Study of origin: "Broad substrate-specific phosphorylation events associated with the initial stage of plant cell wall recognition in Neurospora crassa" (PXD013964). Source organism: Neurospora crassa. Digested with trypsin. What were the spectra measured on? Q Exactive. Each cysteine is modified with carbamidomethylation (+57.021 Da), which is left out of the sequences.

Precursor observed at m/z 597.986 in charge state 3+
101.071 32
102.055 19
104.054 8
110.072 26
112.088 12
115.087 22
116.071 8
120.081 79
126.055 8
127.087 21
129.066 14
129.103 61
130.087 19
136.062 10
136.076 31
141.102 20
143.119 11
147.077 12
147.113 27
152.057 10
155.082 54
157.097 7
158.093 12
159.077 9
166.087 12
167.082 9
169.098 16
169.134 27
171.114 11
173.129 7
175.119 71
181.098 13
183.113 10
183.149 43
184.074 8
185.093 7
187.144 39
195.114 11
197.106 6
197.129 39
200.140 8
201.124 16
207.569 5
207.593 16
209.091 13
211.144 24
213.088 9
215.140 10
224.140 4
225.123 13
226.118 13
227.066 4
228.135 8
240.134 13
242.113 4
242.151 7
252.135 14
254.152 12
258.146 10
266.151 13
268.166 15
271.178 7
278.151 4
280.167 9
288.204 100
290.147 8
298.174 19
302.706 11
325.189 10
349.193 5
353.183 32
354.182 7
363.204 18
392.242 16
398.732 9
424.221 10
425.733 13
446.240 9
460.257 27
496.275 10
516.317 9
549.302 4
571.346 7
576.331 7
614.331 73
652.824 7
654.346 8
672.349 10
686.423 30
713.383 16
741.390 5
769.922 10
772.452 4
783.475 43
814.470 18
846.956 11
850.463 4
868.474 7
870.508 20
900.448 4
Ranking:
1. AT(ph)PPPPAPLSPGLIDLR - 0.98
PTMs: phosphorylation on T2; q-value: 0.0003; Taxon: Neurospora crassa; Measured neutral mass: 1790.936 Da
Peaks accounted for: 112.09 imm(R-NH3), 155.08 b2-H3PO4, 158.09 y1-NH3, 175.12 y1, 242.11 int. SPG, 252.14 b3-H3PO4, 266.15 int. PPA, 268.17 int. PGL, 271.18 y2-NH3, 288.20 y2, 363.20 int. PPPA, 392.24 y7++, 446.24 b5-H3PO4, 460.26 int. PPPPA, 496.28 int. PGLID, 516.32 y4, 614.33 b7-H3PO4, 686.42 y6, 783.48 y7, 870.51 y8